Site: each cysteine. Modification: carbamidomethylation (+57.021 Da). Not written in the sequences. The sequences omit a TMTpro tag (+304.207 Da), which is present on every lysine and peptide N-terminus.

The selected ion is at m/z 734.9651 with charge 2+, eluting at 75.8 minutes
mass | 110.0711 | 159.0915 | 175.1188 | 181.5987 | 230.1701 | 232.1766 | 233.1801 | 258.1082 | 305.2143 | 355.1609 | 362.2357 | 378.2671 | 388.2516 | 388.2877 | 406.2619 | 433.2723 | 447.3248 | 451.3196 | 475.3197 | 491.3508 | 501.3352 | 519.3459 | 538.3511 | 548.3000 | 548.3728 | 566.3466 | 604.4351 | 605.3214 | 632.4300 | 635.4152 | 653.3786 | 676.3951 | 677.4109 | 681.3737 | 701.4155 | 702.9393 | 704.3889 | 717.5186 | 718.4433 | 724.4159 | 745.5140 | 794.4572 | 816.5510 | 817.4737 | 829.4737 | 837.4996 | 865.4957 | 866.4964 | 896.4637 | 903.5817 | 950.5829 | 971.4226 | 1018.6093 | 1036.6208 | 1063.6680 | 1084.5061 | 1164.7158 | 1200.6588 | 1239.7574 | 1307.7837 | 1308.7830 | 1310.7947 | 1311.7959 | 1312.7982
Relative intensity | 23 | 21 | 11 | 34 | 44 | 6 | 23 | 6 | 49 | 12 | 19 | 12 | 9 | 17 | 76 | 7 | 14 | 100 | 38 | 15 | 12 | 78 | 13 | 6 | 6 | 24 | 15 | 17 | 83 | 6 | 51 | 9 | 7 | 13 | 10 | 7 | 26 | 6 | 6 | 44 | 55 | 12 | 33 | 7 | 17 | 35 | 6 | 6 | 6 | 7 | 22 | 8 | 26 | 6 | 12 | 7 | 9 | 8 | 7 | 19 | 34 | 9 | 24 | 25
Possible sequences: {"TIILASDK": 0.99}
Mods: only the fixed ones
Monoisotopic mass: 1467.9158 Da
Precursor mass error: -0.1 ppm
Matched intensity: 55%
Neutral mass: 1467.916 Da
Termini: one end was not made by the enzyme
Stretches of unproven order: none
Identified fragments: 305.2143 (intact tag); 378.2671 (a1); 406.2619 (b1); 451.3196 (y1); 491.3508 (a2); 501.3352 (b2-H2O); 519.3459 (b2); 566.3466 (y2); 604.4351 (a3); 632.4300 (b3); 653.3786 (y3); 717.5186 (a4); 724.4159 (y4); 745.5140 (b4); 816.5510 (b5); 837.4996 (y5); 903.5817 (b6); 950.5829 (y6); 1018.6093 (b7); 1063.6680 (y7)

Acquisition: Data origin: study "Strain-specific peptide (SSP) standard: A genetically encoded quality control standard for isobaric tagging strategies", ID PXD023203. Organism(s): Mus musculus. Experimental condition: material: liver; mixed channels: liver from 8 mouse strains (129S1/SvImJ, A/J, C57BL/6J, CAST/EiJ, NOD/ShiLtJ, NZO/HlLtJ, PWK/PhJ, WSB/EiJ). enzyme=trypsin. Acquisition: HCD on Orbitrap Eclipse.